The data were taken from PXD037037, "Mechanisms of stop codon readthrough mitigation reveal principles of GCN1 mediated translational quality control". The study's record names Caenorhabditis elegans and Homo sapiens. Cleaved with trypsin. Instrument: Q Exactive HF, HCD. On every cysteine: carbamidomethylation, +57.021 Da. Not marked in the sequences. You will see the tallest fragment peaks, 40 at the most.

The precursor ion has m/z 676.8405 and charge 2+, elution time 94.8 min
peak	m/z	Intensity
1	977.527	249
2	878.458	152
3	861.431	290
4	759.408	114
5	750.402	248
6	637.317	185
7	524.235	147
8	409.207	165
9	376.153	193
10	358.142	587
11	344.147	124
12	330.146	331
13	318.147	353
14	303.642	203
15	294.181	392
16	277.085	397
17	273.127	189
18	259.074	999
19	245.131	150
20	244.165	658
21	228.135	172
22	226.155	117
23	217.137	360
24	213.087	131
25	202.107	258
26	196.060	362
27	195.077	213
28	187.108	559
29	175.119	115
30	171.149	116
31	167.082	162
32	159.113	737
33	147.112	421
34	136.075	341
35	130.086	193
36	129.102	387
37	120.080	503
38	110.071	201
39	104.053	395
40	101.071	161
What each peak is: 101.071 is immonium Q, 104.053 is immonium M, 120.080 is immonium F, 129.102 is y1-18, 130.086 is y1-17, 147.112 is y1, 213.087 is b2-64, 228.135 is internal VQ, 259.074 is b2-18, 277.085 is b2, 294.181 is y2, 344.147 is internal LDD, 358.142 is b3-18, 376.153 is b3, 409.207 is y3, 524.235 is y4, 637.317 is y5, 750.402 is y6, 861.431 is y7-17, 878.458 is y7, 977.527 is y8
Shortlist:
- EM(ox)VVQLLDDFK - 0.99
Formula: C60H97N13O20S
Calculated mass: 1351.6694 Da
Intensity explained: 54%
Bonds covered: 9 of 10
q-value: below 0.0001
Organism: Homo sapiens
Residues whose order the peaks leave open: E1-M2